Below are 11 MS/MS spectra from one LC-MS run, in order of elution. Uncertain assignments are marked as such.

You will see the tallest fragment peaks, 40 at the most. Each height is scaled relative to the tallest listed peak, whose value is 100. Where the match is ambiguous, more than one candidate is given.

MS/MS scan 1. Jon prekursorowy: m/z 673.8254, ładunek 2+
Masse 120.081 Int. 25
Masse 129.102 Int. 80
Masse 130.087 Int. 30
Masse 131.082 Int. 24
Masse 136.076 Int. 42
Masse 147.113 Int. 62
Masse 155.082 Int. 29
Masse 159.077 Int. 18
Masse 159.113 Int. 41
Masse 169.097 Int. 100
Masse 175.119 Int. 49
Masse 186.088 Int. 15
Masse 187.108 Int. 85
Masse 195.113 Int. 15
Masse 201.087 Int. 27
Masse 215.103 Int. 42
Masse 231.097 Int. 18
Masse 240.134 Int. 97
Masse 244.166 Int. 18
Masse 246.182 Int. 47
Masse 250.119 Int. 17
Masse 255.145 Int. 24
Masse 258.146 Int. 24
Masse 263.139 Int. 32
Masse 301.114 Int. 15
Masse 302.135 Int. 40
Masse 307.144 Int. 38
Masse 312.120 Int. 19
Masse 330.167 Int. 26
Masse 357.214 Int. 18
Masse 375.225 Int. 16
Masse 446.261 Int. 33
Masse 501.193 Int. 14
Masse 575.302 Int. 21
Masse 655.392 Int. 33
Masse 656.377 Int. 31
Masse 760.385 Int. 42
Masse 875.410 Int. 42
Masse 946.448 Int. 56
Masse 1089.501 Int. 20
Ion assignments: y1 +K 147.11, y2 +V 246.18, y3 +E 375.23, y4 +A 446.26, y5 +E 575.30, y7 +GQ 760.39, y8 +D 875.41, y9 +A 946.45, y10 +E(+14.02) 1089.50, b2 +VS 187.11, b3 +A 258.15, y1-18 129.10, y1-17 130.09, y3-18 357.21, b2-18 169.10, b3-18 240.13, a2 159.11, internal SA-28 131.08, internal SA 159.08, internal GQ 186.09, internal EA 201.09, internal AE(+14.02) 215.10, internal DGQ 301.11, internal SAE(+14.02) 302.14
Assignment: VSAE(+14.02)ADGQEAEVK
Confidence: high, 90%
Modifications: methylation on E4 | Calculated monoisotopic mass: 1345.6361 Da | Error: +0.1 ppm | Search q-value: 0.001 | Protein match: Outer membrane protein, putative (TDE_2602, Q73JH3) | Residues: 75-87 | Organism: Treponema denticola

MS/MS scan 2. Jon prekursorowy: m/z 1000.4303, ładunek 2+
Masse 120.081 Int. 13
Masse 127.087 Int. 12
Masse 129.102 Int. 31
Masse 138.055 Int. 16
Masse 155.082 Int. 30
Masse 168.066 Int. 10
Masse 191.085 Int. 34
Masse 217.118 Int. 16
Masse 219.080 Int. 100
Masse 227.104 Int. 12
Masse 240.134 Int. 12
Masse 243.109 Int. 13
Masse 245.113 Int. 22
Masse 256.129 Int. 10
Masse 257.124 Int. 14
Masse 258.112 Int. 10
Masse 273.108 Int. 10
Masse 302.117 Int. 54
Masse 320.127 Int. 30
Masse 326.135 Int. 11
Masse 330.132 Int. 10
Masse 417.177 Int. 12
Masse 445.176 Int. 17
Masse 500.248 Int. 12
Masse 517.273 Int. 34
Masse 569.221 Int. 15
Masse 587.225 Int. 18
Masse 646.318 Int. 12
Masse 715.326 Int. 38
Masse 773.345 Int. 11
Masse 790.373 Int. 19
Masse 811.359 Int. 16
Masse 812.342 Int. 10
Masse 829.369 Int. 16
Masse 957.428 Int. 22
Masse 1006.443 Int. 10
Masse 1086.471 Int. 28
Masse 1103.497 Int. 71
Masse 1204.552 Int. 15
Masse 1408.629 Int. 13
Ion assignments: y4 517.27, y5 +E 646.32, y7 +GS 790.37, y9 +SE 1006.44, y10 +P 1103.50, y11 +T 1204.55, y13 +GF 1408.63, b2 +M(+15.99)A 219.08, b3 +T 320.13, y2-18 257.12, y4-17 500.25, y7-17 773.35, y10-17 1086.47, b2-64 155.08, b3-64 256.13, b3-18 302.12, b4-18 445.18, a2 191.09, internal TE(+14.02)-28 217.12, internal TE(+14.02)-18 227.10, internal NQ 243.11, internal TE(+14.02) 245.11, internal E(+14.02)E 273.11, internal E(+14.02)EG 330.13, immonium F 120.08
Assignment: M(+15.99)ATE(+14.02)EGFTPSEGSEKNQQ
Confidence: high, 85%
Close rivals: M(+15.99)ATEE(+14.02)GFTPSEGSEKNQQ [very low, 5%]
The site of the modification is ambiguous.
Modifications: oxidation on M1 and methylation on E4 | Calculated monoisotopic mass: 1998.8477 Da | Error: -0.8 ppm | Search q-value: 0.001 | Protein match: Flagellar filament outer layer protein (flaA, Q73M00) | Residues: 332-349 | Organism: Treponema denticola

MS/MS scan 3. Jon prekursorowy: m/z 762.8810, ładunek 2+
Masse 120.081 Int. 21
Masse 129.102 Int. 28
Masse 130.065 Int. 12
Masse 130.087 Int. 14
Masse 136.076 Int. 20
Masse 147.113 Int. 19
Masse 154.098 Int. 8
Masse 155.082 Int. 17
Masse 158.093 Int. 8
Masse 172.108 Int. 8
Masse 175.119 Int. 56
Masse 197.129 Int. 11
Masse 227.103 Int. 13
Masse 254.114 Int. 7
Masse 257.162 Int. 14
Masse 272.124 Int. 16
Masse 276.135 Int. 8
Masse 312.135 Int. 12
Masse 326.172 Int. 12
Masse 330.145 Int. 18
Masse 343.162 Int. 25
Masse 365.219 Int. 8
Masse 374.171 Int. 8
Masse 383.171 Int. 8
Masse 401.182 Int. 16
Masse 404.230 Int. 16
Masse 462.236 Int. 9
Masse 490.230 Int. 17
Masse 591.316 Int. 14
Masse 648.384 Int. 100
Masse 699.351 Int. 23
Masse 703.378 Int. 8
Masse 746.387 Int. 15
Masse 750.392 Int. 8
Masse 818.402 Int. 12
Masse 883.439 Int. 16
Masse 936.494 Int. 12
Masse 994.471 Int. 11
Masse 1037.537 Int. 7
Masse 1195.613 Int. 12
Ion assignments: y1 +K 147.11, y10 883.44, y13 +ALQ 1195.61, b2 +(+42.01)-TW 330.15, b3 +A 401.18, b6 +LQG 699.35, y1-18 129.10, y1-17 130.09, b2-18 312.14, b3-18 383.17, b11-18 994.47
Assignment: (+42.01)-TWALQGGAGAGQHTK
Confidence: very low, 35%
Close rivals: something unlisted [moderate, 65%]

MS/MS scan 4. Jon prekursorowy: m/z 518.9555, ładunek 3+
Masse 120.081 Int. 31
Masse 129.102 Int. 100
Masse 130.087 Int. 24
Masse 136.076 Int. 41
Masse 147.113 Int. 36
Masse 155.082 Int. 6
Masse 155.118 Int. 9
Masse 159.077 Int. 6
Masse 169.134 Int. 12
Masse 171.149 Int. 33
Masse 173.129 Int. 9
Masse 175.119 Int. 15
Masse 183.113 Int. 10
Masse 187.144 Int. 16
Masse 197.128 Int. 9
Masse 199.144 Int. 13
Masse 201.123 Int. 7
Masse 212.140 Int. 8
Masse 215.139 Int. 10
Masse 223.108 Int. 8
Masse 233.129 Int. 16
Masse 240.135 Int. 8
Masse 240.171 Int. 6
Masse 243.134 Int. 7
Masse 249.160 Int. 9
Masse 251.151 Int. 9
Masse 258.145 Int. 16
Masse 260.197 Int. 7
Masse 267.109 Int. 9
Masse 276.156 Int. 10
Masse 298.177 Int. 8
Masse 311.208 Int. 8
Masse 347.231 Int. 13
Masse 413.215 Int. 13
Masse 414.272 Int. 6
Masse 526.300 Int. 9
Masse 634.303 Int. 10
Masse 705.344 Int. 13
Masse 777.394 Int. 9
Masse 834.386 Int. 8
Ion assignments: y1 +K 147.11, y2 +E 276.16, y3 +H 413.22, y4 +L 526.30, y1-18 129.10, y1-17 130.09, y2-18 258.15
Assignment: IKESELNTILHEK picked at isotope +1
Confidence: moderate, 80%
Close rivals: something unlisted [very low, 20%]

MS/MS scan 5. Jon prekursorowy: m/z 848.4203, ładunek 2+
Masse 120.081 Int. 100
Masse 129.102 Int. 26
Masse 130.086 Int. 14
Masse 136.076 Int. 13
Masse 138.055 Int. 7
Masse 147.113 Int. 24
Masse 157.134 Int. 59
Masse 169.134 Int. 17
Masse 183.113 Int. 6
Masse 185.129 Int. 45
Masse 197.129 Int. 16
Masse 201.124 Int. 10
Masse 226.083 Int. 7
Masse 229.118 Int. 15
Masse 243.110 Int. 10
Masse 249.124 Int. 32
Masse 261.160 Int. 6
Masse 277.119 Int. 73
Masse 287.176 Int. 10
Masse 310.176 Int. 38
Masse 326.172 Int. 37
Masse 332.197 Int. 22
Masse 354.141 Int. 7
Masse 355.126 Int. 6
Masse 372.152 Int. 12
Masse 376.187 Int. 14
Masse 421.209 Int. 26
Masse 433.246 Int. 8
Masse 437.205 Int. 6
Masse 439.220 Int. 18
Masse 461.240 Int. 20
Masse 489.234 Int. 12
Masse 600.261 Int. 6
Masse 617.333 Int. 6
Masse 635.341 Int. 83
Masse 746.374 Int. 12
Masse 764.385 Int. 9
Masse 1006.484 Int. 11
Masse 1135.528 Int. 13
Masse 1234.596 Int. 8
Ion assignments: y1 +K 147.11, y2 +Y 310.18, y3 +E 439.22, y5 +PV 635.34, y6 +E 764.39, y8 +NQ 1006.48, y9 +E 1135.53, y10 +V 1234.60, b2 +AI 185.13, b3 +F 332.20, b4 +E 461.24, y1-18 129.10, y1-17 130.09, y3-18 421.21, y5-18 617.33, y6-18 746.37, a2 157.13, a4 433.25, internal PV-28 169.13, internal PV 197.13, internal EV-28 201.12, internal EV 229.12, internal NQ 243.11, internal FE-28 249.12, internal IF 261.16, internal FE 277.12, internal EPV 326.17, internal ENQ-18 354.14, internal ENQ 372.15, internal FEV 376.19, internal PVEY 489.23, immonium F 120.08, immonium Y 136.08
Assignment: AIFEVENQEPVEYK picked at isotope +1
Confidence: very high, 99%
Modifications: none | Calculated monoisotopic mass: 1693.8199 Da | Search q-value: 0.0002 | Protein match: lipoate--protein ligase (TDE_1551, Q73MF7) | Residues: 205-218 | Organism: Treponema denticola

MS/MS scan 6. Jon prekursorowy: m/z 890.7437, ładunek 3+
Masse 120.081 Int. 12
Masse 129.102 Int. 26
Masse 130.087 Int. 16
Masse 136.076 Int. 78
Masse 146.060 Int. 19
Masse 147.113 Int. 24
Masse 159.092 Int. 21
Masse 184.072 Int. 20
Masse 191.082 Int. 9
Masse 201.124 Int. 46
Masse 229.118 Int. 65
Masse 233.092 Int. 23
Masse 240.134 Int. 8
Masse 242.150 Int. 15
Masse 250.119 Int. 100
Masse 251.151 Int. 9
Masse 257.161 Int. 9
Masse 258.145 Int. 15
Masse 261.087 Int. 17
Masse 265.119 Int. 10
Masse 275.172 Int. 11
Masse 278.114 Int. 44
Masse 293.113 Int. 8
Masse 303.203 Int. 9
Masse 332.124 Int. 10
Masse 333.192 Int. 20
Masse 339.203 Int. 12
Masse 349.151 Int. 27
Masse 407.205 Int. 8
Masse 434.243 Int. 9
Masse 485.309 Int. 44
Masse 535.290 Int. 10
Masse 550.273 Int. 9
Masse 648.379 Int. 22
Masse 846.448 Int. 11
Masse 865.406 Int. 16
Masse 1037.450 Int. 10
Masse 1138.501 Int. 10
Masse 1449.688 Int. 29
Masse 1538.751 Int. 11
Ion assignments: y1 +K 147.11, y2 +W 333.19, y3 +T 434.24, y4 +T 535.29, y8 865.41, y10 +GD 1037.45, y11 +T 1138.50, y14 +PTI 1449.69, b2 +NY 278.11, b3 +A 349.15, y1-18 129.10, y1-17 130.09, b2-17 261.09, b3-17 332.12, a2 250.12, internal SI 201.12, internal GSI-18 240.13, internal GSI 258.15, immonium F 120.08, immonium Y 136.08, immonium W 159.09
Assignment: NYATDGSIFNHPTITGDSGGETTWK picked at isotope +1
Confidence: high, 90%
Modifications: none | Calculated monoisotopic mass: 2668.2041 Da | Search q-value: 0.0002 | Protein match: Uncharacterized protein (TDE_1231, Q73NC4) | Residues: 443-467 | Organism: Treponema denticola

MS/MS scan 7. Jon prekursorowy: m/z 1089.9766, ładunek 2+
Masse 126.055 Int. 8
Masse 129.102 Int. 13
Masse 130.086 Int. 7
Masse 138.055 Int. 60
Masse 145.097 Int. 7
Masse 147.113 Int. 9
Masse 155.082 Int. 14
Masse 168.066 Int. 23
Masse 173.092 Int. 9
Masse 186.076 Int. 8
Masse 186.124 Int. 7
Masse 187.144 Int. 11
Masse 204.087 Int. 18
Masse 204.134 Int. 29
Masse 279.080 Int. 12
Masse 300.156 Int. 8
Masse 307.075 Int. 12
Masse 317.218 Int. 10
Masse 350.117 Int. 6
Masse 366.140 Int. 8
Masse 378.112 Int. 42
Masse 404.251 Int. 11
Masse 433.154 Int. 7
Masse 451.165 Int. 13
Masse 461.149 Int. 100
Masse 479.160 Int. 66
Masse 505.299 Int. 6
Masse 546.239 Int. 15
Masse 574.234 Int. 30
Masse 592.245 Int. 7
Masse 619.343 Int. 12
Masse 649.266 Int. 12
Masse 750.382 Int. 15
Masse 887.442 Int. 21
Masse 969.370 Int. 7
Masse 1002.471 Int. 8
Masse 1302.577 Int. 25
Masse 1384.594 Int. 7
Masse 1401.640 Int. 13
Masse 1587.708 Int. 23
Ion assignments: y1 +K 147.11, y2 +G 204.13, y3 +L 317.22, y4 +S 404.25, y5 +T 505.30, y6 +N 619.34, y7 +M 750.38, y8 +H 887.44, y9 +D 1002.47, y12 +GNE 1302.58, y13 +V 1401.64, y15 +GE 1587.71, b2 +C(+39.99)Y 307.08, b3 +A 378.11, b4 +T 479.16, b5 +I 592.25, b6 +G 649.27, y1-18 129.10, y1-17 130.09, y2-18 186.12, b4-18 461.15, b5-18 574.23, a2 279.08, a3 350.12, a4 451.17, internal AT-28 145.10, internal AT-18 155.08, internal AT 173.09, internal IGE 300.16
Assignment: C(+39.99)YATIGEVGNEDHMNTSLGK
Confidence: moderate, 75%
Close rivals: something unlisted [very low, 25%]

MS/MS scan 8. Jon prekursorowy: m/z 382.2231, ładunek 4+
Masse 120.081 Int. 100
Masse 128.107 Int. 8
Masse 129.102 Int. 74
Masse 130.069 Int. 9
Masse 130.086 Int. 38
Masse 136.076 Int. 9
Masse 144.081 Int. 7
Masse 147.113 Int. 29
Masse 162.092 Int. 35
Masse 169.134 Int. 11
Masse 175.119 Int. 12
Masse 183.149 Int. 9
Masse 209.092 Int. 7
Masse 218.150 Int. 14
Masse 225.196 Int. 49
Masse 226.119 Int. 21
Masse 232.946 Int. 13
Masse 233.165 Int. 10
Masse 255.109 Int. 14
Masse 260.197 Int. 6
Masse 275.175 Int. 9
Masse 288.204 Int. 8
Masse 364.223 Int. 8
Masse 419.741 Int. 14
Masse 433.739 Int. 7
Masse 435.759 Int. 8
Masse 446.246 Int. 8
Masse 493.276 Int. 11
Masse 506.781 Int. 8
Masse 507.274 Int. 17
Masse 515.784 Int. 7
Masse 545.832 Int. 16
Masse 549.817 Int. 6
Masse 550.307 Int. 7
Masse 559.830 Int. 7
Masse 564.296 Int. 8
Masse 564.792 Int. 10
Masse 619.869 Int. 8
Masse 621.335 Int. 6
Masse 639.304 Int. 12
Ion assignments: y1 +K 147.11, b9^2 559.83, y1-18 129.10, y1-17 130.09, y8-17^2 493.28, b7-17^2 446.25, a2 225.20, immonium F 120.08
Assignment: (+26.02)-LIDRPMRPLFNK
Confidence: very low, 35%
Close rivals: something unlisted [moderate, 65%]

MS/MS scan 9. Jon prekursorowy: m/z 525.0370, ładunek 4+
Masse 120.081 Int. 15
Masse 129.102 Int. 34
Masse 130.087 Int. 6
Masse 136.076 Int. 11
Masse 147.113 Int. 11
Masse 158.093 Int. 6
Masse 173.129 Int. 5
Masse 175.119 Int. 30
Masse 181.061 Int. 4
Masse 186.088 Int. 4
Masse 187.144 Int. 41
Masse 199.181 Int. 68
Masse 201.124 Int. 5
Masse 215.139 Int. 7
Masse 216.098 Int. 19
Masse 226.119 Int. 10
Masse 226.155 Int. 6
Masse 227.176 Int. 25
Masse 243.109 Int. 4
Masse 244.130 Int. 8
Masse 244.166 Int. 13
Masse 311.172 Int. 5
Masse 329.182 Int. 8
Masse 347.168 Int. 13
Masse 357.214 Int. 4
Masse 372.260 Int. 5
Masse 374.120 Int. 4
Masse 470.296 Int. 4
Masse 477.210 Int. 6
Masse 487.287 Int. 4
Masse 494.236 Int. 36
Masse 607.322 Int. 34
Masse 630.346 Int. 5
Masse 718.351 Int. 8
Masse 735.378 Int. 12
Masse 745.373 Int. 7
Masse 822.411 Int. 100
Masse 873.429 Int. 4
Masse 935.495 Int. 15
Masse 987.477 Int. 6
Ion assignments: y1 +K 147.11, y2 +P 244.17, y3 +K 372.26, y4 +D 487.29, y5 +E(+14.02) 630.35, y6 +D 745.37, y8 +GA 873.43, y9 +N 987.48, y9^2 494.24, b2 +TL 215.14, y1-18 129.10, y1-17 130.09, y2-18 226.16, a2 187.14, internal NGA 243.11, internal LDK 357.21, internal DE(+14.02)D 374.12, internal LDKL 470.30
Assignment: TLDKLIQNAINGADE(+14.02)DKPK
Confidence: high, 90%
Modifications: methylation on E15 | Calculated monoisotopic mass: 2096.1113 Da | Error: +3.6 ppm | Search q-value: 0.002 | Protein match: Lipoprotein (TDE_0731, Q73PR5) | Residues: 181-199 | Organism: Treponema denticola

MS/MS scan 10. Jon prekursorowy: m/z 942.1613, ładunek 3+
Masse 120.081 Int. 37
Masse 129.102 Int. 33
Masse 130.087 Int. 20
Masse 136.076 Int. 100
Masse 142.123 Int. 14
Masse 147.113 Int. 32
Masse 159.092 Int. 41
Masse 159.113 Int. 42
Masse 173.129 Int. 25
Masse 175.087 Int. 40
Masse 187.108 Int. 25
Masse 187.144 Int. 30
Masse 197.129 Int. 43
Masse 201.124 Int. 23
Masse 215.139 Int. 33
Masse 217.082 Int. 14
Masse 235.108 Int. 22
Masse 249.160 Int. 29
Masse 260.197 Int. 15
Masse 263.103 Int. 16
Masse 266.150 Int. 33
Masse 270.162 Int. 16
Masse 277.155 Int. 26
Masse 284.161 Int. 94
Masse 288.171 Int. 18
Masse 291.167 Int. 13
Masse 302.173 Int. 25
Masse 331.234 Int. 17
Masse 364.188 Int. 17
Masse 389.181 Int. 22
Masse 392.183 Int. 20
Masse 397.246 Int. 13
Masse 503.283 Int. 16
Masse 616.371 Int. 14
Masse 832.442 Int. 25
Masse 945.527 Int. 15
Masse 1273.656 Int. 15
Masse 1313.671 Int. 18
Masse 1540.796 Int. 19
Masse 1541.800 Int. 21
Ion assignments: y1 +K 147.11, y2 +L 260.20, y3 +A 331.23, y5 +GD 503.28, y6 +L 616.37, y8 +SE 832.44, y9 +L 945.53, y13 1313.67, y16 +GGL 1540.80, b2 +IT 215.14, b3 +S 302.17, y1-18 129.10, y1-17 130.09, b2-18 197.13, b3-18 284.16, b4-18 397.25, a2 187.14, internal SL-28 173.13, internal SL 201.12, internal SE 217.08, internal FS 235.11, internal LY-28 249.16, internal DF 263.10, internal LY 277.16, internal SLY 364.19, internal YLD 392.18, immonium F 120.08, immonium Y 136.08, y16 M+1 1541.80
Assignment: ITSLYLDFSELGGLSSGHLSELGDALK picked at isotope +2
Confidence: high, 90%
Modifications: none | Calculated monoisotopic mass: 2821.4386 Da | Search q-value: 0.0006 | Protein match: Signal peptide peptidase SppA (sppA, Q73QY7) | Residues: 110-136 | Organism: Treponema denticola

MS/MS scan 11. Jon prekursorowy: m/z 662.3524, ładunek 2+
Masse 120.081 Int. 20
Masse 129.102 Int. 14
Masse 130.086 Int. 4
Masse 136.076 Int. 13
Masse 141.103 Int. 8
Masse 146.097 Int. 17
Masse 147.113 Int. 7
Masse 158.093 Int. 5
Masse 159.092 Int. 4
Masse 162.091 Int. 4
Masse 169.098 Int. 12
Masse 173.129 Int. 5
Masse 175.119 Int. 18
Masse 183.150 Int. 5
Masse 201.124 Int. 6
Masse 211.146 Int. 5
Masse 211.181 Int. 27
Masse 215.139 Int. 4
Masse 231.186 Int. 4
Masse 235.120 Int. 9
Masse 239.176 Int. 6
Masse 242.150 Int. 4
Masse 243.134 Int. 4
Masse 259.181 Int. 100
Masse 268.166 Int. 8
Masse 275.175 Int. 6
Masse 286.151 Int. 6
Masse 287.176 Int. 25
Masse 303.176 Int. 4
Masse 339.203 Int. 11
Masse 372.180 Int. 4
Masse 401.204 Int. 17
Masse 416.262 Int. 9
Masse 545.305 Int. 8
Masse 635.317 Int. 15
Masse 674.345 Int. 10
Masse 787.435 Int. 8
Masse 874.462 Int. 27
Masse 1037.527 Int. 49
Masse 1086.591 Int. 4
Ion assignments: y1 +R 175.12, y2 +Q 303.18, y3 +I 416.26, y4 +E 545.31, y5 +E 674.35, y6 +I 787.44, y7 +S 874.46, y8 +Y 1037.53, b2 +(+26.02)-FL 287.18, y1-17 158.09, y2-17 286.15, a1 146.10, a2 259.18, internal SI-28 173.13, internal SI 201.12, internal IE-28 215.14, internal IQ 242.15, internal IE 243.13, internal IEE 372.18, immonium F 120.08, immonium Y 136.08
Assignment: (+26.02)-FLYSIEEIQR
Confidence: moderate, 80%
Close rivals: something unlisted [very low, 20%]

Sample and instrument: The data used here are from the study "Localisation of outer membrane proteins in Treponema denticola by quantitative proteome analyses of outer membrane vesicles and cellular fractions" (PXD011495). Sample: Treponema denticola ATCC 35405. Recorded for this sample: strain: ATCC 35405. Proteins were digested with trypsin. Peptides were fragmented with HCD and the spectra were recorded on Q Exactive.